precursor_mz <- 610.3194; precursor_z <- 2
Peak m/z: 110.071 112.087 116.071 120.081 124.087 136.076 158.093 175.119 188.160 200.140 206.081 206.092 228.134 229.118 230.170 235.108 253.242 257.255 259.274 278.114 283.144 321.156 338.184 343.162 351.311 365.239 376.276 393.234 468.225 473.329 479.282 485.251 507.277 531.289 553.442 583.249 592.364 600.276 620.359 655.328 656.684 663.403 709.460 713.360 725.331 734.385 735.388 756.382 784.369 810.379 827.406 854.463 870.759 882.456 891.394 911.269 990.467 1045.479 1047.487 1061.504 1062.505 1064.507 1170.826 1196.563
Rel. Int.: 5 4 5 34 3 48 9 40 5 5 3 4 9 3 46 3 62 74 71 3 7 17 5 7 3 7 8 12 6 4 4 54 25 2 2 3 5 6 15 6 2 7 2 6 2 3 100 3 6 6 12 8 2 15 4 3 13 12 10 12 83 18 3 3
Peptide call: (tmt)-YNLDFYR
Match confidence: near certain, 99%
Alternative assignments: n/a
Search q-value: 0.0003; From protein: GDP-L-fucose synthase (MGAL_10B027456, A0A8B6CCQ1); Position in protein: 79-85; Measured neutral mass: 1218.624 Da; Residues whose order the peaks leave open: none
Peak identities: 175.119 -> y1, 338.184 -> y2, 485.251 -> y3, 600.276 -> y4, 713.360 -> y5, 827.406 -> y6, 393.234 -> b1, 507.277 -> b2, 620.359 -> b3, 735.388 -> b4, 882.456 -> b5, 158.093 -> y1-NH3, 321.156 -> y2-NH3, 468.225 -> y3-NH3, 583.249 -> y4-NH3, 810.379 -> y6-NH3, 365.239 -> a1, 479.282 -> a2, 592.364 -> a3, 854.463 -> a5, 200.140 -> internal NL-CO, 228.134 -> internal NL, 229.118 -> internal LD, 343.162 -> internal NLD, 112.087 -> imm R-NH3, 120.081 -> imm F, 136.076 -> imm Y, 230.170 -> intact tag

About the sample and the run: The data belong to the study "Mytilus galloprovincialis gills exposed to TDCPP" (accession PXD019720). The biological source of the sample is Mytilus galloprovincialis. Gill proteins extracted in urea/thiourea/CHAPS, pooled (4 gills), acetone-precipitated, reduced, alkylated, trypsin-digested, TMT6plex-labelled, high-pH reversed-phase fractionated (8 fractions); nanoLC-MS/MS on an LTQ Orbitrap Elite. Recorded for this sample: run type: fraction series; material: gills; mixed conditions: control, solvent control (acetone) and TDCPP 10 µg/L at 7 and 28 days; extract: high pH reversed-phase peptide fraction; fraction: fraction 4. The peptides come from proteins digested with trypsin. For these measurements the instrument was LTQ Orbitrap Elite.